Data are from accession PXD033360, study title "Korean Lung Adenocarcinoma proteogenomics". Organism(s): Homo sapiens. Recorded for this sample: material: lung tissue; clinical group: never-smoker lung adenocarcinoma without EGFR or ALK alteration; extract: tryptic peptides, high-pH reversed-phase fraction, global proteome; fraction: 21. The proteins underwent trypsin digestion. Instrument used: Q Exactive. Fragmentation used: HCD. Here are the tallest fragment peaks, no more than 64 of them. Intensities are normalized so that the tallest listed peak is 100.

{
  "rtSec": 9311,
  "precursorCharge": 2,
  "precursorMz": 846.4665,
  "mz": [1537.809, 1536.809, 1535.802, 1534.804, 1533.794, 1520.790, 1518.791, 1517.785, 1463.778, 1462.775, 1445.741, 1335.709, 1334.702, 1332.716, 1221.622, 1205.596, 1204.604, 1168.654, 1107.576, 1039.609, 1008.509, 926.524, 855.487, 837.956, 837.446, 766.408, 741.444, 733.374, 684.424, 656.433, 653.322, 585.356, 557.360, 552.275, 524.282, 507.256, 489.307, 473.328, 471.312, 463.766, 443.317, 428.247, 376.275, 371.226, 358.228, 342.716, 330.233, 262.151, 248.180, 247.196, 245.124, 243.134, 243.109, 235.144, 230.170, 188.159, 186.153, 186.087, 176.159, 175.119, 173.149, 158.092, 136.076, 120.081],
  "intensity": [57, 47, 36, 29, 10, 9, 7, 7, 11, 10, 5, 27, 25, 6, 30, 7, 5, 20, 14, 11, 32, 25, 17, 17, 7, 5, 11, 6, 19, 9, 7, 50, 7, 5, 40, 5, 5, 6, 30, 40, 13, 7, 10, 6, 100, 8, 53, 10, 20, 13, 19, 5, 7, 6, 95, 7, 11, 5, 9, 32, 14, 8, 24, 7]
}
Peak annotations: 136.076 (imm(Y)); 158.092 (y1-NH3+); 175.119 (y1+); 186.087 (internal NA); 230.170 (tag ion); 243.109 (internal GNA); 243.134 (internal LE); 245.124 (y2-NH3+); 262.151 (y2+); 330.233 (a1+); 358.228 (b1+); 443.317 (a2+); 471.312 (b2+); 507.256 (y4-NH3+); 524.282 (y4+); 557.360 (a3+); 585.356 (b3+); 653.322 (y5+); 656.433 (a4+); 684.424 (b4+); 741.444 (b5+); 766.408 (y6+); 837.446 (y7+); 837.956 (precursor-NH3++); 855.487 (b6+); 926.524 (b7+); 1008.509 (y9+); 1039.609 (b8+); 1107.576 (y10+); 1168.654 (b9+); 1204.604 (y11-NH3+); 1221.622 (y11+); 1334.702 (y12+); 1335.709 (y12+ M+1)
Candidates, best first:
- [TMT6plex]-QINVGNALEYVSR | 99%
Mods: a TMT 6/10/11-plex tag on the N-terminus; Share of listed intensity explained: 65%; Protein: Collagen alpha-3(VI) chain (COL6A3, P12111); Organism: Homo sapiens